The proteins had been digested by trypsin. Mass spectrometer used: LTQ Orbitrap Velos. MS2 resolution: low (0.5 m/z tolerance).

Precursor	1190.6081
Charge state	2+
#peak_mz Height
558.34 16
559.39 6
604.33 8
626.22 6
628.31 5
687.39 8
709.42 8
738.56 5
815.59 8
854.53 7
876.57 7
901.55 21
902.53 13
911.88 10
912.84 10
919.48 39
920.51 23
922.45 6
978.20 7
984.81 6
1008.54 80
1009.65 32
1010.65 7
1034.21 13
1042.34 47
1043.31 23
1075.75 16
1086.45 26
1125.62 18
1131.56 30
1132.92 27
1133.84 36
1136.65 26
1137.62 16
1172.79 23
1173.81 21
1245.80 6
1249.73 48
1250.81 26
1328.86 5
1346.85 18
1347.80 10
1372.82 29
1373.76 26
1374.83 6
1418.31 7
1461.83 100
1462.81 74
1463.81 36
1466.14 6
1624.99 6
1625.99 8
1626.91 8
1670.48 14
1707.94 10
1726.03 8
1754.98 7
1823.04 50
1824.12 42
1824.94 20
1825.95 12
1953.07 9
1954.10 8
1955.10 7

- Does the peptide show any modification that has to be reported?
  None.

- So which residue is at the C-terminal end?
  P, that is, proline.

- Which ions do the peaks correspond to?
  626.22 y6, 1008.54 y10, 1136.65 y11, 1249.73 y12, 1461.83 y14, 1624.99 y15, 1726.03 y16, 1823.04 y17, 911.88 y17^2, 1042.34 y19^2, 558.34 b5, 919.48 b8, 1131.56 b10, 1372.82 b12, 1754.98 b16, 1953.07 b18, 1707.94 y16-H2O, 854.53 y16-H2O^2, 738.56 b7-H2O, 901.55 b8-H2O, 559.39 b5 13C, 902.53 b8-H2O 13C, 920.51 b8 13C, 1009.65 y10 13C, 1137.62 y11 13C, 1250.81 y12 13C, 1373.76 b12 13C, 1462.81 y14 13C, 1625.99 y15 13C, 1824.12 y17 13C, 1954.10 b18 13C

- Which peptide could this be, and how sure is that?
  PLSPYPTYPDLKPPTSPTPSQP - 99%

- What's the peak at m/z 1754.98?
  The peak at m/z 1754.98 is the ion b16, which here means the first 16 residues (PLSPYPTYPDLKPPTS), charge 1+.

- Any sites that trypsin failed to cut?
  No, none.